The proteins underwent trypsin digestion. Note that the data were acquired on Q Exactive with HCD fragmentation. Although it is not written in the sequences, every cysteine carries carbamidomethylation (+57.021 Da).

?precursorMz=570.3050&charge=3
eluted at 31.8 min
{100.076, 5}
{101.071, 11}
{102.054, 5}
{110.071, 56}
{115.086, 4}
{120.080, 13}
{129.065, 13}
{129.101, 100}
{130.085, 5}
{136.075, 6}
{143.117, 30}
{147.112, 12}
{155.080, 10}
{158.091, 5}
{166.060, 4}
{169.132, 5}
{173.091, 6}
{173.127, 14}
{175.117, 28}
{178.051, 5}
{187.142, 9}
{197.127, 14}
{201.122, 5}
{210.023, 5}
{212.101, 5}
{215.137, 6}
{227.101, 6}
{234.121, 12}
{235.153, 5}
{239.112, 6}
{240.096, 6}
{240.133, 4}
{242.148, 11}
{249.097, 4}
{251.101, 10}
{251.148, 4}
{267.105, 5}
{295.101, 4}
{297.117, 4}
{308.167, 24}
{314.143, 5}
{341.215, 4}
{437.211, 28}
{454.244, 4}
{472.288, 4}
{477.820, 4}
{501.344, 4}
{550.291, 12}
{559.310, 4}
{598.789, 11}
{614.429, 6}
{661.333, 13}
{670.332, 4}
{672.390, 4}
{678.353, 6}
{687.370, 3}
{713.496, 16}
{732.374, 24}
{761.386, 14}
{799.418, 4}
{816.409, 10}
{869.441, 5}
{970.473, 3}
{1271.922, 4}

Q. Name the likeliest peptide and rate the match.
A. ATVKLPETHAAQTWR
Estimated confidence: secure

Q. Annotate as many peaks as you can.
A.
H immonium 110.071
y1 175.117
y6 732.374
y5 661.333
Q immonium 101.071
y10 2+ 598.789
b2-H2O 155.080
b2 173.091
y1-NH3 158.091
E immonium 102.054
y7 869.441
y8 970.473

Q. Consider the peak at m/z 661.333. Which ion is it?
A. That peak, m/z 661.333, is y5: the last 5 residues (AQTWR), charge 1+.